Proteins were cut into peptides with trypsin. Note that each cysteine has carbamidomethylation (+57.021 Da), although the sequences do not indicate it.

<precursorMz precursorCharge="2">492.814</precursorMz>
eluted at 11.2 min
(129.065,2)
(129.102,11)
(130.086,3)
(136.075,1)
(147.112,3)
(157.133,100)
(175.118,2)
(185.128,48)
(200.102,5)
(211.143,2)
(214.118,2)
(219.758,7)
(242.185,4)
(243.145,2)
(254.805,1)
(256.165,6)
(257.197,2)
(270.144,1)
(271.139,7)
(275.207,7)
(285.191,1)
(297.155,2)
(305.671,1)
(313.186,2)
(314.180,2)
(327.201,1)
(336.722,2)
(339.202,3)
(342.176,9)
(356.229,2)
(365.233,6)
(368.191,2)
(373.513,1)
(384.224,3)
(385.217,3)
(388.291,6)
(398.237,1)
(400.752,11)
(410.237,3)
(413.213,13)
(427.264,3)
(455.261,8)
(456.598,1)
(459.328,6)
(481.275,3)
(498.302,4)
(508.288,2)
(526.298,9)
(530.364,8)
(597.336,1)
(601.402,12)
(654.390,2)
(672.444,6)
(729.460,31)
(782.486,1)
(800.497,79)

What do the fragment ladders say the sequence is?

The 2+ precursor at m/z 492.814 corresponds to a neutral mass of 983.613 Da.

y fragments, read from the C-terminus, starting with one water and one proton (19.018):
y1 147.112: +128.094 = K
y2 275.207: +128.095 = K
y3 388.291: +113.084 = L/I
y4 459.328: +71.037 = A
y5 530.364: +71.036 = A
y6 601.402: +71.038 = A
y7 672.444: +71.042 = A
y8 729.460: +57.016 = G
y9 800.497: +71.037 = A
Going from the last y ion to the whole peptide (MH+): 184.12 = perhaps A + L/I (order unknown)

b series read N-terminus first; origin at a proton (1.007):
b2 185.128: +184.121 = perhaps A + L/I (order unknown)
b3 256.165: +71.037 = A
b4 313.186: +57.021 = G
b5 384.224: +71.038 = A
b6 455.261: +71.037 = A
b7 526.298: +71.037 = A
b8 597.336: +71.038 = A
Last b ion to whole peptide (MH+, less water): 369.27 = an unassigned stretch

Combined: <184.121>AGAAAALKK. These steps give only the mass of each gap. Leu and Ile weigh the same, so both are written L.

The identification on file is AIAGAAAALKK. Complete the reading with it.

AI accounts for the 184.121 gap (calc. 184.121).
Peptide mass: 983.613 Da (calculated).

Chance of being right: 99%
What each peak is: 157.13 = a(2)+, 800.50 = y(9)+, 185.13 = b(2)+, 729.46 = y(8)+, 601.40 = y(6)+, 400.75 = y(9)++, 129.10 = y(1)-H2O+, 526.30 = b(7)+, 530.36 = y(5)+, 455.26 = b(6)+, 275.21 = y(2)+, 271.14 = int(AGAA), 388.29 = y(3)+, 365.23 = y(8)++, 459.33 = y(4)+, 672.44 = y(7)+, 256.17 = b(3)+, 200.10 = int(AGA), 242.19 = int(LK), 498.30 = a(7)+, 147.11 = y(1)+, 384.22 = b(5)+, 427.26 = a(6)+, 130.09 = y(1)-NH3+, 336.72 = y(7)++, 356.23 = a(5)+, 129.07 = int(AG), 508.29 = b(7)-H2O+, 214.12 = int(AAA), 313.19 = b(4)+, 257.20 = y(2)-H2O+, 327.20 = int(AAAL), 285.19 = a(4)+, 597.34 = b(8)+